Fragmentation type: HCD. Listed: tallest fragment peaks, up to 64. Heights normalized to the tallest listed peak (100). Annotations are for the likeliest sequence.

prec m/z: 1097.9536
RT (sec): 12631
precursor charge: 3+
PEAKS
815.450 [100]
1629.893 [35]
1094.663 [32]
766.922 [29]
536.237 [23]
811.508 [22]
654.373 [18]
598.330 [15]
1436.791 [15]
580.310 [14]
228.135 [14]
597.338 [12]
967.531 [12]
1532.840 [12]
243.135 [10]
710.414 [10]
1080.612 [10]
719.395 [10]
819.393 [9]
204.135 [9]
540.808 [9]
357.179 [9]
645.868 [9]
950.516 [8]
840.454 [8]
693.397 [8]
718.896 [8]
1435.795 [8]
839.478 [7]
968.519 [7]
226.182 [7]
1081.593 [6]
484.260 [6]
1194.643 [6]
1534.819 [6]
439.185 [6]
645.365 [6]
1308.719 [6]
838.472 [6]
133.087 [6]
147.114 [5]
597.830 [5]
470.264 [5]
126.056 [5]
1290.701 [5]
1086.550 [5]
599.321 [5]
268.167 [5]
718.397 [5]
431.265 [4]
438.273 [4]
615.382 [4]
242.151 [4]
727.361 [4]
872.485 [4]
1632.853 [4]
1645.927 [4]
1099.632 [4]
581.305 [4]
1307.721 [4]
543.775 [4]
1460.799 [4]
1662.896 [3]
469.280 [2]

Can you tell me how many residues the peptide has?
30 amino acid residues.

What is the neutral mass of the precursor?
Neutral mass: 3290.839 Da; formula: (m/z − 1.00728) × 3.

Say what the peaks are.
mz,ion
147.114,y1
204.135,y2
228.135,internal NI
242.151,b2
243.135,internal EL
268.167,internal PVA
357.179,internal ELN
431.265,y4
439.185,internal PPED
469.280,internal LQNI
470.264,internal ELNL
484.260,b4
536.237,internal PPPED
580.310,b5-NH3
597.338,b5
615.382,y6
693.397,b6-NH3
710.414,b6
718.397,y14²⁺
718.896,y14²⁺ isotope
719.395,y14²⁺ 2nd isotope
766.922,y15²⁺
811.508,y8
815.450,y16²⁺
838.472,b7
967.531,b8
1080.612,b9
1094.663,y11
1194.643,b10
1290.701,b11-NH3
1307.721,b11
1308.719,b11 isotope
1435.795,y14
1436.791,b12
1532.840,y15
1629.893,y16
1645.927,b14-NH3

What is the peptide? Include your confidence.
{"QLQNIIQELNLEILPPPEDPSVPVALNIGK": "99%"}

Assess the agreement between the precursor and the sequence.
Expected m/z 1097.9448; deviation +8.0 ppm.

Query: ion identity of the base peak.
mz=815.450; ion=y16²⁺; description=the last 16 residues (PPPEDPSVPVALNIGK), charge 2+